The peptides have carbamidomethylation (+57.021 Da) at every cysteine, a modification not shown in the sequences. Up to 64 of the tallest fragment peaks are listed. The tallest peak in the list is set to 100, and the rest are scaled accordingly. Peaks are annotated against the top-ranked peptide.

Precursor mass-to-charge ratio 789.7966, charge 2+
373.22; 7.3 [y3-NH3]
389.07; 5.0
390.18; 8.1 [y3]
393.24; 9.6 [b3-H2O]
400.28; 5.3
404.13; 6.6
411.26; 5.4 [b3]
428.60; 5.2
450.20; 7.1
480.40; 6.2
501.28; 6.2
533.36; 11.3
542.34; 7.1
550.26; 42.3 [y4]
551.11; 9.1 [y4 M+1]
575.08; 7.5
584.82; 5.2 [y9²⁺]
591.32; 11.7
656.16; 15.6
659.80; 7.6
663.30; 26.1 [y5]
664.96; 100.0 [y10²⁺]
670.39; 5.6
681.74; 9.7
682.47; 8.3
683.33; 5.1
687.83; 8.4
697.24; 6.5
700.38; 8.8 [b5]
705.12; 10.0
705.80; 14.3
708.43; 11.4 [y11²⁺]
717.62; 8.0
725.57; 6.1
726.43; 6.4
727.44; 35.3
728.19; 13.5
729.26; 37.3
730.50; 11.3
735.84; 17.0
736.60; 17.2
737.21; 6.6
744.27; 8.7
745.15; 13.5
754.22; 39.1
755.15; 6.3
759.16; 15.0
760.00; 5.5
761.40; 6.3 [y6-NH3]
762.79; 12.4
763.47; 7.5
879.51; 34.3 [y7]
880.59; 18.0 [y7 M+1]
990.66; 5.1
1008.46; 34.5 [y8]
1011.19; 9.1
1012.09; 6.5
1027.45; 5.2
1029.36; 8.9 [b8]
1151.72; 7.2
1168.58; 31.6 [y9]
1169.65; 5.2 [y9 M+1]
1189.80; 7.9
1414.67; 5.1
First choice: YSCCETDLCNEK
How sure: almost certain, 99%
Also possible: none found
Theoretical neutral mass: 1577.5796 Da
Precursor mass error: -0.6 ppm
Bonds covered: 8 of 11
Source protein: HEP21 secreted LY6/PLAUR domain containing, MHCB region (HEP21, E6N1V2)
Order not fixed by the main ion series: T6-D7, N10-K12

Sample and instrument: The sample under study is from Gallus gallus. Conditions of this sample: strain: Lohmann Tradition laying hens; material: egg vitelline membrane; time: 28 days storage; treatment: storage at 20 °C. Peptides were produced with trypsin as the protease. These spectra were measured on LTQ Orbitrap Velos. Fragments were measured at unit resolution, so match them within 0.5 m/z.